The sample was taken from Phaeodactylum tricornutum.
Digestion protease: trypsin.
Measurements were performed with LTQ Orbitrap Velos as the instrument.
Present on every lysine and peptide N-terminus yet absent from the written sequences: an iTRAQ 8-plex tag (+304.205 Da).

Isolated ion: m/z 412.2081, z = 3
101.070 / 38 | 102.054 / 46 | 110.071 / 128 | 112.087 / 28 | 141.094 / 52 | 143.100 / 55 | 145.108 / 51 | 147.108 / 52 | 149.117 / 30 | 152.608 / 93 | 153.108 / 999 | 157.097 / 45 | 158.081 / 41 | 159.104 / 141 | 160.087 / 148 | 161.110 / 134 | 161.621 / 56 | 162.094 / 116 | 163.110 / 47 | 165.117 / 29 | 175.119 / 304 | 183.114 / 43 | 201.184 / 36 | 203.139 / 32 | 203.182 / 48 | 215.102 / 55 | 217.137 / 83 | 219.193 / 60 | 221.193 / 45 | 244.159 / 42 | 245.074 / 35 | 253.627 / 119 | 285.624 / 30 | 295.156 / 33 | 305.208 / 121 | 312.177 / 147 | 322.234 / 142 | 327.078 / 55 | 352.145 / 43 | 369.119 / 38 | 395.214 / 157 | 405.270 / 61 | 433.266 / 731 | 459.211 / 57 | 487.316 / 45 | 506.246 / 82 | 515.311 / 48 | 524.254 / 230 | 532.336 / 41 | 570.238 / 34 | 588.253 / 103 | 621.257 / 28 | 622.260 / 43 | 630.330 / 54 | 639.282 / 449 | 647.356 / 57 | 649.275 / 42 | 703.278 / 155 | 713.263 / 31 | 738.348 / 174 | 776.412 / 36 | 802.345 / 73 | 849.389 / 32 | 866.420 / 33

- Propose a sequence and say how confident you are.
  QVDEM(ox)HR
Match confidence: very high

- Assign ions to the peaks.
  m/z 101.070: imm Q
m/z 102.054: imm E
m/z 110.071: imm H
m/z 112.087: imm R-NH3
m/z 175.119: y1
m/z 285.624: y4-H2O²⁺
m/z 295.156: y2-NH3
m/z 312.177: y2
m/z 352.145: y5²⁺
m/z 395.214: y3-CH4SO
m/z 405.270: a1
m/z 433.266: b1
m/z 459.211: y3
m/z 515.311: b2-NH3
m/z 524.254: y4-CH4SO
m/z 532.336: b2
m/z 570.238: y4-H2O
m/z 588.253: y4
m/z 630.330: b3-NH3
m/z 639.282: y5-CH4SO
m/z 647.356: b3
m/z 703.278: y5
m/z 738.348: y6-CH4SO
m/z 776.412: b4
m/z 802.345: y6

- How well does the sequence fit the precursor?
  The calculated m/z is 412.2099, so the error is -4.4 ppm.

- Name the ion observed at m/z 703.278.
  The peak at m/z 703.278 comes from y5, that is, the last 5 residues (DEMHR), charge 1+.

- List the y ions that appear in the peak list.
  y1, y2, y3, y4, y5 and y6.

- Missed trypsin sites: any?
  No missed sites.